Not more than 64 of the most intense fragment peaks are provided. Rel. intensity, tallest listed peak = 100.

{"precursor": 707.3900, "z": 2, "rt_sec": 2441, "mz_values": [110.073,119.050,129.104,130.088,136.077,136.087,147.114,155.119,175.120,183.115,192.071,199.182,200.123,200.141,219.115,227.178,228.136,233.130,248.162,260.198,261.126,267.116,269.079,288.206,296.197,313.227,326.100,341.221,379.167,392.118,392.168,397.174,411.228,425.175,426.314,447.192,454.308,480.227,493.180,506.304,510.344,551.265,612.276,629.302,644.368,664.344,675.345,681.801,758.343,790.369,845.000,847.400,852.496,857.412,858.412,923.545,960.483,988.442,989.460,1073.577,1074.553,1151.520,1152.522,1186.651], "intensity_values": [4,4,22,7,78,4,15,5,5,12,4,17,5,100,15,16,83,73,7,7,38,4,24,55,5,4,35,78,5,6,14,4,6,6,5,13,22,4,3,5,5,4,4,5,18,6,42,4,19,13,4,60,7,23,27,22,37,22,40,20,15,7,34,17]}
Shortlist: {"NIILLGDSQGDLR": "highly likely"}
Molecular formula: C60H104N18O21
Calculated mass: 1412.7623 Da
Mass error: +2.2 ppm
Explained intensity: 45%
Bonds covered: 8 of 12
Protein's organism: Homo sapiens
Fragment assignments: 200.14 is a2 | 228.14 is b2 | 341.22 is b3 | 847.40 is y8 | 288.21 is y2 | 675.35 is y6 | 960.48 is y9 | 454.31 is b4 | 1073.58 is y10 | 1186.65 is y11 | 199.18 is II-CO internal | 227.18 is II internal | 790.37 is y7 | 175.12 is y1 | 426.31 is a4 | 313.23 is a3

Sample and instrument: Species sampled: Homo sapiens. The fragments were produced by HCD.